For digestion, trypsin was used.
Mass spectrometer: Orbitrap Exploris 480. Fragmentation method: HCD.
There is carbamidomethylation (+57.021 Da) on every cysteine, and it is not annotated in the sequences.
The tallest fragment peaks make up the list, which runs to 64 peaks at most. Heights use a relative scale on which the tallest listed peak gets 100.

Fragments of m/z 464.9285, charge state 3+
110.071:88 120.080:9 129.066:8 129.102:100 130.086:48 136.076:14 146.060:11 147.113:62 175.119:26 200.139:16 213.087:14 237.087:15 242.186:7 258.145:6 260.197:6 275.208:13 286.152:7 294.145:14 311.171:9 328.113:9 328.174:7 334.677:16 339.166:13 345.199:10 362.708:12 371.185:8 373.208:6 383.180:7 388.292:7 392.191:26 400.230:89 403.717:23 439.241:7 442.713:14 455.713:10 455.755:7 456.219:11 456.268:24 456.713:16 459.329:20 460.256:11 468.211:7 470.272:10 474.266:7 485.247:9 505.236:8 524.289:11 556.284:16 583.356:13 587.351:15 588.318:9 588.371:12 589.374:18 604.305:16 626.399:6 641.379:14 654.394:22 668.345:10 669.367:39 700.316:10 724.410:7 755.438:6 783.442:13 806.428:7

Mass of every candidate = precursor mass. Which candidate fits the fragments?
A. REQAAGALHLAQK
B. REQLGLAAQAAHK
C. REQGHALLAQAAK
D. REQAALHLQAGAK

Answer: D

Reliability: very strong
Marked peaks: imm(H) 110.071 | y(1)-H2O+ 129.102 | y(1)-NH3+ 130.086 | y(1)+ 147.113 | y(2)-H2O+ 200.139 | y(3)-NH3+ 258.145 | b(2)+ 286.152 | y(7)++ 362.708 | b(7)++ 403.717 | b(8)++ 460.256 | y(5)+ 474.266 | b(4)+ 485.247 | b(9)++ 524.289 | b(5)+ 556.284 | y(6)+ 587.351 | b(11)++ 588.318 | b(6)+ 669.367 | y(7)+ 724.410 | b(7)+ 806.428